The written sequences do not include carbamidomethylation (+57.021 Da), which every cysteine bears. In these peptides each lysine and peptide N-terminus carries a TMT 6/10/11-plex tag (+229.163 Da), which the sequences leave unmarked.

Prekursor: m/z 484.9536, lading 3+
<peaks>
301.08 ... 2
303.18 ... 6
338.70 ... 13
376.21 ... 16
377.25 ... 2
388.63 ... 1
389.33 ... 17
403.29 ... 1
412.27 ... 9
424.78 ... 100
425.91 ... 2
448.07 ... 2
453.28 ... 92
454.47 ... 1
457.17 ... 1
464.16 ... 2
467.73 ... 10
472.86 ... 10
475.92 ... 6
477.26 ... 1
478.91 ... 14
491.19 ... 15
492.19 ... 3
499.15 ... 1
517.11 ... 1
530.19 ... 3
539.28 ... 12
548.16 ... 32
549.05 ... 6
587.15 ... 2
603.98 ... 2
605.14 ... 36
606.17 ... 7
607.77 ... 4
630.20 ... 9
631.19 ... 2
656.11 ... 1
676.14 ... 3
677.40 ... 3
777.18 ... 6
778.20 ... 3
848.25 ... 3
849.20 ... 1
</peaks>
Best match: SSIIFAGGDK
Certainty: 99%
Competing matches: none found
Elemental formula: C60[13C]8H111N13[15N]2O19
Calculated monoisotopic mass: 1451.8390 Da
Error: -0.0 ppm
Matched intensity: 90%
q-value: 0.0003
Protein match: Neuronal growth regulator 1 (Negr1, Q80Z24)
Peak assignments: 376.21 (y1), 491.19 (y2), 548.16 (y3), 605.14 (y4), 303.18 (y4 2+), 676.14 (y5), 338.70 (y5 2+), 412.27 (y6 2+), 630.20 (b4), 777.18 (b5), 389.33 (b5 2+), 848.25 (b6), 424.78 (b6 2+), 453.28 (b7 2+), 539.28 (b9 2+), 587.15 (y4-H2O), 472.86 (b8-H2O 2+), 478.91 (p-H2O 3+), 377.25 (y1 isotope), 492.19 (y2 isotope), 549.05 (y3 isotope), 606.17 (y4 isotope), 631.19 (b4 isotope), 778.20 (b5 isotope), 849.20 (b6 isotope)

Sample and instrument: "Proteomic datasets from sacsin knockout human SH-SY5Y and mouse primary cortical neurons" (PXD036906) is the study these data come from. The sample analysed here came from Mus musculus. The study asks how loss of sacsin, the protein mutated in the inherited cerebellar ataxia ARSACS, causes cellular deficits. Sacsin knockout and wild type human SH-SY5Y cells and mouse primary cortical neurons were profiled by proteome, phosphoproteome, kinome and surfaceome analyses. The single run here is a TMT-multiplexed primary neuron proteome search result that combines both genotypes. Cleavage enzyme: trypsin. Method used for fragmentation: CID. Fragments were measured at unit resolution, so match them within 0.5 m/z.